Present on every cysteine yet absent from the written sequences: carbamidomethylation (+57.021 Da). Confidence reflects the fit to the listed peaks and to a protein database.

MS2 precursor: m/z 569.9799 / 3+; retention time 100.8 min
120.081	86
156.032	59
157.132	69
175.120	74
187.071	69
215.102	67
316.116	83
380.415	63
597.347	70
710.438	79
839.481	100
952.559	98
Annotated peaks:
y1: 175.120
internal-DA: 187.071
b2: 215.102
internal-DAE: 316.116
y5: 597.347
y6: 710.438
y7: 839.481
y8: 952.559
Best candidate: VDIDAELLELALTHR, 90%
Modifications: none
Molecular formula: C75H126N20O25
Calculated monoisotopic mass: 1706.9203 Da
Precursor error: -1.4 ppm
Intensity explained: 70%
Bond coverage: 6 of 14
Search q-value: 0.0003
From protein: Ribonuclease III (rnc, A0ACD4B1G0)
Residues: 10-24
Residues the ladder does not order: V1-D2, I3-L7, A11-H14

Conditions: The biological source of the sample is Microbacterium sp. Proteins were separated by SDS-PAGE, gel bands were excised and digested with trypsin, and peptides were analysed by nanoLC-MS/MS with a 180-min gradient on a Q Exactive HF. Sample conditions: strain: HG3. The protein sample was treated with trypsin for digestion. The peptides were measured on Q Exactive HF.